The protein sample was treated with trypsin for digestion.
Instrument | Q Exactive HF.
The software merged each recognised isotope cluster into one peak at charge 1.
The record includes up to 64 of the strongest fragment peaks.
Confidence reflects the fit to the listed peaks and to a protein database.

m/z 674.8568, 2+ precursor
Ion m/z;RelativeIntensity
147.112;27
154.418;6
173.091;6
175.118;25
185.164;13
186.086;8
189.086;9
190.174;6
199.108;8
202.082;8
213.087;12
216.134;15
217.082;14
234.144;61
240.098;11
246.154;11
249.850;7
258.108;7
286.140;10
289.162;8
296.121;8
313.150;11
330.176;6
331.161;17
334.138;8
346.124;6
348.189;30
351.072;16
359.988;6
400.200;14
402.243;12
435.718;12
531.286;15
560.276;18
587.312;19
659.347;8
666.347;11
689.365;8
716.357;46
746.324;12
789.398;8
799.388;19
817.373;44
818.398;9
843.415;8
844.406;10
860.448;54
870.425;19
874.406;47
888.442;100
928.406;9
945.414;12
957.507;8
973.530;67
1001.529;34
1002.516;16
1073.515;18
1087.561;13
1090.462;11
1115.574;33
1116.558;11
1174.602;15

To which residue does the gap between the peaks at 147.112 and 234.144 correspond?
Difference 87.032, in line with serine (S) (residue mass 87.032).

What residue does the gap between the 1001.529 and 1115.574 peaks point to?
The two peaks differ by 114.045; this matches asparagine (N), residue mass 114.043.

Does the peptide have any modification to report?
No reportable modification.

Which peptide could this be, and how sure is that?
- RDTTLETALNSK, probability 0.99

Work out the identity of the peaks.
y1+ = 147.112; TA internal = 173.091; DT-CO internal = 189.086; NS internal = 202.082; y2-H2O+ = 216.134; DT internal = 217.082; y2+ = 234.144; y3-H2O+ = 330.176; y3-NH3+ = 331.161; y3+ = 348.189; b7-H2O++ = 400.200; b8-H2O++ = 435.718; b5+ = 587.312; parent-NH3++ = 666.347; b6+ = 716.357; b7-H2O+ = 799.388; a8+ = 860.448; b8-H2O+ = 870.425; b8+ = 888.442; a9+ = 973.530; b9+ = 1001.529; b10+ = 1115.574; y11-H2O+ = 1174.602

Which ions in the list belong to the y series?
y1, y2 and y3.

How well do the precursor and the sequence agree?
We calculate m/z 674.8570, so the error is -0.3 ppm.